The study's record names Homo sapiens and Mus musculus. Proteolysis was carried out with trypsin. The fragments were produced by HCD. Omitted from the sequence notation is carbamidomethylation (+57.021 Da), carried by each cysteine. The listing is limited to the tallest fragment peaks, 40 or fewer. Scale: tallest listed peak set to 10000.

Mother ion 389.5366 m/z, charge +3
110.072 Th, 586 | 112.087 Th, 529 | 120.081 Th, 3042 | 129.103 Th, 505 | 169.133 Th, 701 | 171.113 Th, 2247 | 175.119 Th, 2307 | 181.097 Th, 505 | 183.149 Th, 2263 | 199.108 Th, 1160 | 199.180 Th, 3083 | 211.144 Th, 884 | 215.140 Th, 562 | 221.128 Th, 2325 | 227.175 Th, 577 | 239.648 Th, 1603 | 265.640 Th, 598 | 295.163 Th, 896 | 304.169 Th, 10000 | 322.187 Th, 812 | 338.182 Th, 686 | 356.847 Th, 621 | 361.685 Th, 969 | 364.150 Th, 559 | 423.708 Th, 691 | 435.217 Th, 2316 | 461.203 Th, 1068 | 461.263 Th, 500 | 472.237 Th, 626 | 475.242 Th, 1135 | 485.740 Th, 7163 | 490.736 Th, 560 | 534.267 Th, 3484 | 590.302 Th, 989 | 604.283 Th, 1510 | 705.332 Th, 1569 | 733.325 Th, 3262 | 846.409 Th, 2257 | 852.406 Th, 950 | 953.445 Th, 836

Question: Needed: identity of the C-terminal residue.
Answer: The residue is arginine (R).

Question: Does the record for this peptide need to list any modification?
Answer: No, none to report.

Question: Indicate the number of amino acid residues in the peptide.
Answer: It contains 9 residues.

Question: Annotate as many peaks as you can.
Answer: 112.087 -> immonium R-NH3, 120.081 -> immonium F, 169.133 -> a2, 171.113 -> internal PT-CO, 175.119 -> y1, 181.097 -> internal PT-H2O, 199.108 -> internal PT, 239.648 -> y3²⁺, 295.163 -> y4-H2O²⁺, 304.169 -> y4²⁺, 322.187 -> y2, 361.685 -> y5²⁺, 364.150 -> internal TFD, 435.217 -> y6²⁺, 461.203 -> internal PTFD, 461.263 -> y3-NH3, 485.740 -> y7²⁺, 534.267 -> y8²⁺, 590.302 -> y4-NH3, 705.332 -> y5-NH3, 852.406 -> y6-NH3, 953.445 -> y7-NH3

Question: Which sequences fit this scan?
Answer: {"VPTFDERFR": 0.99}

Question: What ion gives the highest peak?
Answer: m/z 304.169 corresponds to y4²⁺, i.e. the last 4 residues (ERFR), charge 2+.